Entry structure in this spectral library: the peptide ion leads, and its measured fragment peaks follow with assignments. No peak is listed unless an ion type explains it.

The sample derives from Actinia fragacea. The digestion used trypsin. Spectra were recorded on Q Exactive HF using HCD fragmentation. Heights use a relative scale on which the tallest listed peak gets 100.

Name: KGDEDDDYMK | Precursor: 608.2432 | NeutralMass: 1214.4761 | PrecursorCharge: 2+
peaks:
102.055|14%(imm(E)) 104.053|27%(imm(M)) 129.102|100%(y1-H2O)
130.085|50%(y1-NH3) 136.075|42%(imm(Y)) 147.112|66%(y1)
186.123|16%(b2) 278.152|32%(y2) 284.122|11%(b3-NH3)
301.150|10%(b3) 545.213|11%(b5) 599.730|10%(parent-NH3^2)
660.240|12%(b6) 671.268|11%(y5) 775.267|30%(b7)
938.333|27%(b8) 1069.371|16%(b9) 1087.381|38%(y9)
$$$$
Est. probability: 99%

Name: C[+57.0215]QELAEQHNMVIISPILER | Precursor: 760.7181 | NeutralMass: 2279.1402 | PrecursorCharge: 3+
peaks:
101.071|11%(imm(Q)) 102.055|13%(imm(E)) 104.053|9%(imm(M))
110.071|19%(imm(H)) 133.042|33%(a1) 175.118|14%(y1)
201.122|12%(int IS) 211.143|8%(int PI) 215.138|17%(int EL-CO)
243.133|16%(int EL) 258.107|7%(int QE) 272.069|15%(b2-NH3)
289.095|51%(b2) 298.174|17%(int ISP) 314.170|15%(int ELA)
314.192|6%(y5^2) 356.217|7%(int ILE) 401.110|11%(b3-NH3)
417.242|7%(y3) 418.137|40%(b3) 498.711|7%(b8^2)
531.220|13%(b4) 546.727|14%(b9-H2O^2) 547.221|11%(b9-NH3^2)
555.733|37%(b9^2) 602.257|8%(b5) 612.742|7%(b10-NH3^2)
621.251|22%(b10^2) 627.379|50%(y5) 661.778|7%(b11-H2O^2)
670.784|11%(b11^2) 711.396|16%(y12^2) 714.410|69%(y6)
827.494|81%(y7) 831.435|7%(y14-NH3^2) 839.945|6%(y14^2)
866.951|7%(y15-NH3^2) 875.461|18%(y15^2) 932.001|17%(y16^2)
940.576|100%(y8) 987.522|9%(y17-H2O^2) 988.011|11%(y17-NH3^2)
996.524|23%(y17^2) 1039.641|35%(y9) 1170.684|32%(y10)
1284.728|33%(y11) 1340.567|9%(b11)
$$$$
Est. probability: 99%